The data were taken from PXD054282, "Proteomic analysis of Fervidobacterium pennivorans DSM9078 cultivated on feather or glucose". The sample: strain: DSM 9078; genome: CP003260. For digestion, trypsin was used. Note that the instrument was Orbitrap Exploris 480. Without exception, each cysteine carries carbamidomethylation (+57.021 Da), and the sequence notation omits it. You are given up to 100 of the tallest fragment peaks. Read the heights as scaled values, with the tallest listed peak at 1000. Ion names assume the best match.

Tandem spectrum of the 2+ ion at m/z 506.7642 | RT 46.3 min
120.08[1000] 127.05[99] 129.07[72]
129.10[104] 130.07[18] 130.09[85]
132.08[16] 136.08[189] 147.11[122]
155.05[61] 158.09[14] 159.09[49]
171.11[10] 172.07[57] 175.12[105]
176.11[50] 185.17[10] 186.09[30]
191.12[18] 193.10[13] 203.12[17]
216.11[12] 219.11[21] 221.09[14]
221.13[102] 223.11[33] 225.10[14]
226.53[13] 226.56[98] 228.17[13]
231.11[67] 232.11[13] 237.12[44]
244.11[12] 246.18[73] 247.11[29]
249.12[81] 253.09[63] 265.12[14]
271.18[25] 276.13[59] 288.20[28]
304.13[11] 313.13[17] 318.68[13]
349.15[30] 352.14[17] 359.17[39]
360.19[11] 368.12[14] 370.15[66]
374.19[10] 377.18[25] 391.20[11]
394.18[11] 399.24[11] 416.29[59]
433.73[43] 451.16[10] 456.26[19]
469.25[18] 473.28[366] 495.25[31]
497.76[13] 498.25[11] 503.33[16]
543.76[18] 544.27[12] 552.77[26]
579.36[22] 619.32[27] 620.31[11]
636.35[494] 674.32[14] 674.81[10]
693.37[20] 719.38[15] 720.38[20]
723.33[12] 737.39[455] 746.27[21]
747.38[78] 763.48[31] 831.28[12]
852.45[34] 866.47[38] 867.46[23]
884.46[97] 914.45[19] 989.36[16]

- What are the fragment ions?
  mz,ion
175.12,y1 +R
288.20,y2 +L
473.28,y4 +GQ
636.35,y5 +Y
318.68,y5^2
737.39,y6 +T
884.46,y7 +F
129.07,b2 +GA
276.13,b3 +F
377.18,b4 +T
158.09,y1-NH3
271.18,y2-NH3
456.26,y4-NH3
619.32,y5-NH3
719.38,y6-H2O
433.73,y7-H2O^2
469.25,y8-H2O^2
359.17,b4-H2O
497.76,precursor-H2O^2
498.25,precursor-NH3^2
186.09,int(GQ)
191.12,int(AF-CO)
193.10,int(YG-CO)
219.11,int(AF)
221.09,int(YG)
221.13,int(FT-CO)
231.11,int(FT-H2O)
237.12,int(TY-CO)
247.11,int(TY-H2O)
249.12,int(FT)
265.12,int(TY)
349.15,int(YGQ)
120.08,imm(F)
136.08,imm(Y)
232.11,int(FT-H2O) iso1

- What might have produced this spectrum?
  GAFTYGQLR
Probability: 99%

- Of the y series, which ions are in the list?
  y1, y2, y4, y5, y6 and y7.

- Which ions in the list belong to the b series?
  b2, b3 and b4.

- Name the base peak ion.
  m/z 120.08 represents imm(F), namely the immonium ion of phenylalanine.

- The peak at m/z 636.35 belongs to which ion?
  At m/z 636.35 the ion is y5, which denotes the last 5 residues (YGQLR), charge 1+.